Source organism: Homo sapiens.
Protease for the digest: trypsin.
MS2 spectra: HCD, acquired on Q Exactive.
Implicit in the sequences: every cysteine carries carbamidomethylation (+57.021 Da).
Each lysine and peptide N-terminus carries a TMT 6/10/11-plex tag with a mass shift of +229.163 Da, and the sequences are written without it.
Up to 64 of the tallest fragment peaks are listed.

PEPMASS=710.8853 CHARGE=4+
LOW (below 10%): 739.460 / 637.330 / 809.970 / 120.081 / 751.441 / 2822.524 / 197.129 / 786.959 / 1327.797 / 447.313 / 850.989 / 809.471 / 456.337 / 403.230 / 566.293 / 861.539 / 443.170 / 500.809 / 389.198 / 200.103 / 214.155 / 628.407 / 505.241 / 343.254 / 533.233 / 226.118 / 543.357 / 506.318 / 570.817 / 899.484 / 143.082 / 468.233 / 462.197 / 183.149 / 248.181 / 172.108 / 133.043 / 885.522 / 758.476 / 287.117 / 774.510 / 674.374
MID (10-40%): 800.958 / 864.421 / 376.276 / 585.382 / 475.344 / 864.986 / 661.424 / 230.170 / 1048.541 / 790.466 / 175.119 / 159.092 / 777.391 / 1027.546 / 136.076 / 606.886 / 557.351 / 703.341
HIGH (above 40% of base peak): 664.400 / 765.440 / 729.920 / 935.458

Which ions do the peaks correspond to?
| m/z | ion |
|---|---|
| 175.12 | y1 |
| 403.23 | y3 |
| 566.29 | y4 |
| 637.33 | y5 |
| 506.32 | b2 |
| 500.81 | b6^2 |
| 557.35 | b7^2 |
| 606.89 | b8^2 |
| 1327.80 | b9 |
| 664.40 | b9^2 |
| 729.92 | b10^2 |
| 765.44 | b11^2 |
| 800.96 | b12^2 |
| 864.99 | b13^2 |
| 777.39 | y7-CH4SO |
| 864.42 | y8-CH4SO |
| 935.46 | y9-CH4SO |
| 1048.54 | y10-CH4SO |
| 758.48 | b4-NH3 |
| 143.08 | internal AA |
| 172.11 | internal AQ-CO |
| 200.10 | internal AQ |
| 226.12 | internal PQ |
| 136.08 | Imm-Y |
| 230.17 | cleaved tag |

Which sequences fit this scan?
YLRLPQLVDMAAQIASGM[Oxidation]AYVER, 90%